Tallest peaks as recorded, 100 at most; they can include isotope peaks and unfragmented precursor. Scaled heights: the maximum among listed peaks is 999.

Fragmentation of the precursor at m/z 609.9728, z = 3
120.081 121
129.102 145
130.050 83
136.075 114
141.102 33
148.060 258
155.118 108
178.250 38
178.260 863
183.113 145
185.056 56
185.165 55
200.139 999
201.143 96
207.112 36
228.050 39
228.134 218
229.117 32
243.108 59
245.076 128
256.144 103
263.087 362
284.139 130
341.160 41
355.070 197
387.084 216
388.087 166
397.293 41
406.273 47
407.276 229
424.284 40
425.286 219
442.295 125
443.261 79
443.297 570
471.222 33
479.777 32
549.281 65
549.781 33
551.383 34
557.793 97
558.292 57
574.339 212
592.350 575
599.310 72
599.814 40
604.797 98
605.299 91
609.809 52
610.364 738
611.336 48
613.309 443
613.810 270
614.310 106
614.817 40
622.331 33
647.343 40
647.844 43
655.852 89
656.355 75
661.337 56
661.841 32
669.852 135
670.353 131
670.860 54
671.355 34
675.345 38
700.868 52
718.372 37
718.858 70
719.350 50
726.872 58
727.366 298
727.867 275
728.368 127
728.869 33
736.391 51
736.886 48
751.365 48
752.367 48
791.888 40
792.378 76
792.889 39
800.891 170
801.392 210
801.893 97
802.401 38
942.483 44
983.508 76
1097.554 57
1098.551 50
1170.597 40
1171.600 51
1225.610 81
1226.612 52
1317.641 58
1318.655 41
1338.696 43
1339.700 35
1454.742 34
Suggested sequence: NLPWGYKHTLNQIDE [0.98]
Theoretical neutral mass: 1826.8951 Da; Error: +0.8 ppm; Intensity explained: 26%; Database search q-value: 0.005; Protein match: Alpha-2-HS-glycoprotein (AHSG, P02765); Neutral mass: 1826.897 Da; Order not shown by the fragments: N1-L2, P3-W4, G5-T9, L10-Q12
Ions assigned: a2+ (200.14), y2+ (263.09), y1+ (148.06), b2+ (228.13), y13++ isotope (801.39), y13++ (800.89), y2-H2O+ (245.08), immonium Y (136.08), y13++ 2nd isotope (801.89), a2+ isotope (201.14), y1-H2O+ (130.05), y13-NH3++ (792.38), b9++ (549.28), y11+ (1317.64), b12++ (726.87), b9+ (1097.55), b9+ isotope (1098.55), y11+ isotope (1318.66), int(PWG) (341.16), y13-H2O++ (791.89), y13++ 3rd isotope (802.40), b9++ isotope (549.78), int(NQID) (471.22)

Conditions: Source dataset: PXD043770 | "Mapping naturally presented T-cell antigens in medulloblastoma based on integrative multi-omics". The biological material was derived from Homo sapiens. The sample: material: brain tumor tissue; clinical group: medulloblastoma; extract: HLA class II immunoprecipitation (Tü39 and L243). The peptides were not produced by a protease digestion step. Run on Orbitrap Fusion Lumos, fragmented with HCD.